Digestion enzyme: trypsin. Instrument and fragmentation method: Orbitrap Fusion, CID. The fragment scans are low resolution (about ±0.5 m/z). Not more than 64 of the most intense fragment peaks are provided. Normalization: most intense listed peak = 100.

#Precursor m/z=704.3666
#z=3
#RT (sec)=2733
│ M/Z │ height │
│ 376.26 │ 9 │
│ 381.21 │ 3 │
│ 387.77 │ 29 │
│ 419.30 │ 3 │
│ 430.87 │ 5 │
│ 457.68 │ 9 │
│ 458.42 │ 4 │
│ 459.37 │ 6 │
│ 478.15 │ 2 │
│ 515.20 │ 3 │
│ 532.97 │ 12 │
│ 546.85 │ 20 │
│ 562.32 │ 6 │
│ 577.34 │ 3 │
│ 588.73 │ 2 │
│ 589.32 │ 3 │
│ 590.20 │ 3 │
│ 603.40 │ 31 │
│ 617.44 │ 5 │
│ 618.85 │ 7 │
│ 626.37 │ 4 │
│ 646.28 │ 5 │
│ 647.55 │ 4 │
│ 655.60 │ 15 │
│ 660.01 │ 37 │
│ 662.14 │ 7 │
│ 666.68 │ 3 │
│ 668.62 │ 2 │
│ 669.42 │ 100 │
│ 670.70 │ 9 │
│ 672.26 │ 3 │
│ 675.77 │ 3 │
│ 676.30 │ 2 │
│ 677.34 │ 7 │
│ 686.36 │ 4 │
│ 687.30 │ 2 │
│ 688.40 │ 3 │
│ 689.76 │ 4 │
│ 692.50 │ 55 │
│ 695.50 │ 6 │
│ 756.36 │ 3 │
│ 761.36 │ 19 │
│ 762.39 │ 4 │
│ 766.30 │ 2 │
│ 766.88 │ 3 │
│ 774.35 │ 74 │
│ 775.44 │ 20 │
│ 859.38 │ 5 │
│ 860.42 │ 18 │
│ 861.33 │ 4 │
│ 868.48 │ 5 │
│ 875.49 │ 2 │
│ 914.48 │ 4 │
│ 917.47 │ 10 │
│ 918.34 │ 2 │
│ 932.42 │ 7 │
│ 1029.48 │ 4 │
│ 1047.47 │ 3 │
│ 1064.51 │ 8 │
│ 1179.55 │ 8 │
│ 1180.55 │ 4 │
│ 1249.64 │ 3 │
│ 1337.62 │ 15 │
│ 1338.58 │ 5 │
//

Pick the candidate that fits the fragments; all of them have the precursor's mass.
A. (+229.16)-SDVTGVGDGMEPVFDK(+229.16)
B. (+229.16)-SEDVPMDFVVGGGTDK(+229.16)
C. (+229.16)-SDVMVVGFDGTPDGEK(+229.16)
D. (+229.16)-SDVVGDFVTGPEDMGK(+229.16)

Option: C; peptide: (+229.16)-SDVMVVGFDGTPDGEK(+229.16). Counting the matched b and y ions gives 3 for A, 4 for B, 17 for C and 3 for D.

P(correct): 99%
Explained peaks: y1 = 376.26 | y3 = 562.32 | y4 = 677.34 | y5 = 774.35 | y5²⁺ = 387.77 | y6 = 875.49 | y7 = 932.42 | y8 = 1047.47 | y10²⁺ = 626.37 | y11²⁺ = 675.77 | b5 = 761.36 | b6 = 860.42 | b7 = 917.47 | b8 = 1064.51 | b8²⁺ = 532.97 | b9 = 1179.55 | b10²⁺ = 618.85 | b11 = 1337.62 | b11²⁺ = 669.42 | b15²⁺ = 868.48 | y5-H2O = 756.36 | y7-H2O = 914.48 | y8-H2O = 1029.48 | b15-H2O²⁺ = 859.38 | b5 iso1 = 762.39 | b6 iso1 = 861.33 | b7 iso1 = 918.34 | b9 iso1 = 1180.55 | b11 iso1 = 1338.58